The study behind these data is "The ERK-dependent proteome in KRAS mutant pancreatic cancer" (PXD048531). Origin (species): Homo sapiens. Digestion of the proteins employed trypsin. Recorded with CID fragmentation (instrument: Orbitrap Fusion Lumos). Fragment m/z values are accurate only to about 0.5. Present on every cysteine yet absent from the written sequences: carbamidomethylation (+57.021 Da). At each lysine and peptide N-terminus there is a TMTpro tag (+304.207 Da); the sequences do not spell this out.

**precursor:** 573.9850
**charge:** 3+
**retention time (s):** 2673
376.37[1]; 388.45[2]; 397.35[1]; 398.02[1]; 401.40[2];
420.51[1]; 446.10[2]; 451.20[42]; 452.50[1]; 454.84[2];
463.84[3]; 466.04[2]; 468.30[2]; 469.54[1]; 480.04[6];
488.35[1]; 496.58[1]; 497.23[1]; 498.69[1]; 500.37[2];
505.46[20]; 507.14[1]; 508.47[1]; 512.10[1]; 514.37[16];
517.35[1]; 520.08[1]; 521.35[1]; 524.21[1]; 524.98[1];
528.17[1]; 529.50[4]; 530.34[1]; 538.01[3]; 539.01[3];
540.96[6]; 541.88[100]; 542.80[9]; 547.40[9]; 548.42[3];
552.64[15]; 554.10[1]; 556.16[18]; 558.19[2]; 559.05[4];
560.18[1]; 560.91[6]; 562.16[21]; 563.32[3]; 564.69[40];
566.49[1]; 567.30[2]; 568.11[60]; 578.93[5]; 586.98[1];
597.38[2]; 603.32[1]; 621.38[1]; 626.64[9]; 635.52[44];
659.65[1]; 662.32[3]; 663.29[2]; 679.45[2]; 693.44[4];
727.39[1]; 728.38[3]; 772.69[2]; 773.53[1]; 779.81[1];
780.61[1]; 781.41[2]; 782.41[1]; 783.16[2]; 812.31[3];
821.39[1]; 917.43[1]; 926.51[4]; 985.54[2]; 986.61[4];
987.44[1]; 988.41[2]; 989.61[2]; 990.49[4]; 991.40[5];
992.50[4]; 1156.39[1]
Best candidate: YESQNTELK
Assignment confidence: 99%
PTMs: only the fixed ones
Monoisotopic mass: 1718.9336 Da
Mass error: -0.3 ppm
Matched intensity: 51%
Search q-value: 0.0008
Protein: Zinc finger protein 768 (ZNF768, Q9H5H4)
Position in protein: 149-157
Protein's organism: Homo sapiens
Residues whose order the peaks leave open: S3-Q4
Matched peaks: 451.20 = y1, 463.84 = b5++, 468.30 = b1, 505.46 = b6-H2O++, 514.37 = b6++, 547.40 = y2-NH3, 548.42 = y2-NH3 isotope, 562.16 = y7++, 564.69 = y2, 568.11 = p-H2O+++, 578.93 = b7++, 597.38 = b2, 626.64 = b8-H2O++ or y8++, 635.52 = b8++, 693.44 = y3, 812.31 = b4, 926.51 = b5